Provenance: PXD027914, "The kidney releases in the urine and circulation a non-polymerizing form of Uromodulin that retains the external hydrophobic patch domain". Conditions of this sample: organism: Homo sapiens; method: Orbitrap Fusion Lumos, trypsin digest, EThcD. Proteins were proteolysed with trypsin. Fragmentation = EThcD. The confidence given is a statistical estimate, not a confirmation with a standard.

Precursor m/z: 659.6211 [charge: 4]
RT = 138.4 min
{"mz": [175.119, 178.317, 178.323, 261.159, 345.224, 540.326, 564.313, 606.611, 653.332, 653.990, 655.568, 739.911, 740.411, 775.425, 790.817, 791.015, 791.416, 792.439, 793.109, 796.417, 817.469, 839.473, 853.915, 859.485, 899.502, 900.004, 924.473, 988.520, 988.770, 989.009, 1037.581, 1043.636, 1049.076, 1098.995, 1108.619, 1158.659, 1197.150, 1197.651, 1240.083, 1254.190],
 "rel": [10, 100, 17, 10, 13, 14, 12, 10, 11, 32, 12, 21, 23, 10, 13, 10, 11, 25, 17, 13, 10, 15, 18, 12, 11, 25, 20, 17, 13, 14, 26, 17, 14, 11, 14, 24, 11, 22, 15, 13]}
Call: FLGSAARPLLDWPLDKLADAPQLK (very likely, 90%)
PTMs: none; Chemical formula: C123H195N31O33; Monoisotopic mass: 2634.4534 Da; Mass error: +0.7 ppm; Intensity explained: 32%; Cleavages seen: 8 of 23; Order not fixed by the main ion series: F1-L2, G3-A6, R7-P8, W12-K16, L17-D19, A20-Q22, L23-K24
Peak assignments: 261.159 b2; 540.326 z5; 564.313 c6; 739.911 z13^2+; 740.411 z13^2+ 13C; 792.439 y22^3+; 817.469 c8; 839.473 z8; 899.502 c16^2+; 1043.636 c10; 1049.076 c19^2+; 1158.659 c11; 1197.150 c22^2+; 1197.651 c22^2+ 13C